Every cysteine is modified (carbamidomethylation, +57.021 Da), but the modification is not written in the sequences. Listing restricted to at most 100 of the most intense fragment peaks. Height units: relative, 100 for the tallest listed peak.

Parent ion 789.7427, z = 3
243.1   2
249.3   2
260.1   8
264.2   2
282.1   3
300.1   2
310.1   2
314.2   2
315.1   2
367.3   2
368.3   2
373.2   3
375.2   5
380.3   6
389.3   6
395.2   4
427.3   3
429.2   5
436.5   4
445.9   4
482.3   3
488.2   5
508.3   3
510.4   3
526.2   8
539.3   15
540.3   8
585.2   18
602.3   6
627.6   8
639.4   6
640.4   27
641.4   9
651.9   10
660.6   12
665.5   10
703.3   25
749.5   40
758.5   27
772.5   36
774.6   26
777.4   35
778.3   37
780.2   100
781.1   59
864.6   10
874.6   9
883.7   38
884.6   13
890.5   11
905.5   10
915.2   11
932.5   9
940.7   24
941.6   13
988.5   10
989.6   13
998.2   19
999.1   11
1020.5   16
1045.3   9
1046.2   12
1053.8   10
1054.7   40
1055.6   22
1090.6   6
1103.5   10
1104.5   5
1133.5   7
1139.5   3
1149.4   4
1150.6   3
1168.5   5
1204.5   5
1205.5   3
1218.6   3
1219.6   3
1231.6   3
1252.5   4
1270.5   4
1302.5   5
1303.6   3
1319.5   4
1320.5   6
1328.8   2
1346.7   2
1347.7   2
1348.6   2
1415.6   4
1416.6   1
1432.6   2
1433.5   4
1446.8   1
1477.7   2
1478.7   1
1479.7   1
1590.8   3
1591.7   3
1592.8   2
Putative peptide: MQLDNPSK(+8.01)VQQAELHTGSLPR(+10.01) (very strong)
Modifications: a heavy SILAC label on K8 and a heavy SILAC label on R21
Calculated monoisotopic mass: 2366.2131 Da
Precursor error: -2.9 ppm
Matched intensity: 35%
Bonds covered: 15 of 20
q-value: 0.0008
Taxon: Homo sapiens
Neutral mass: 2366.206 Da
Stretches of unproven order: M1-Q2, P6-V9, P20-R21
Interpreted peaks:
  1054.7 y19++
  883.7 y16++
  777.4 y7+
  640.4 y6+
  940.7 y17++
  998.2 y18++
  585.2 b5-NH3+
  539.3 y5+
  890.5 y8+
  915.2 b16++
  905.5 b8-NH3+
  864.6 b15++
  641.4 y6+ 13C
  874.6 y16-H2O++
  627.6 y17+++
  260.1 b2+
  1090.6 y10+
  639.4 b11++
  389.3 y7++
  602.3 b5+
  488.2 b4+
  445.9 y8++
  395.2 y3+
  1149.4 b10+
  282.1 y2+
  1218.6 y11+
  1590.8 b14+
  510.4 y9++
  482.3 y4+
  373.2 b3+
  1150.6 b10+ 13C
  1591.7 b14+ 13C
  1477.7 b13+
  1346.7 y12+
  1478.7 b13+ 13C

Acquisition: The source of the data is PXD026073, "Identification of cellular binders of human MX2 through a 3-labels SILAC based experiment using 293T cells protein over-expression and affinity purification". Organism: Homo sapiens. Proteolysis: trypsin. Recorded on LTQ Orbitrap Velos. The fragment scans are low resolution (about ±0.5 m/z).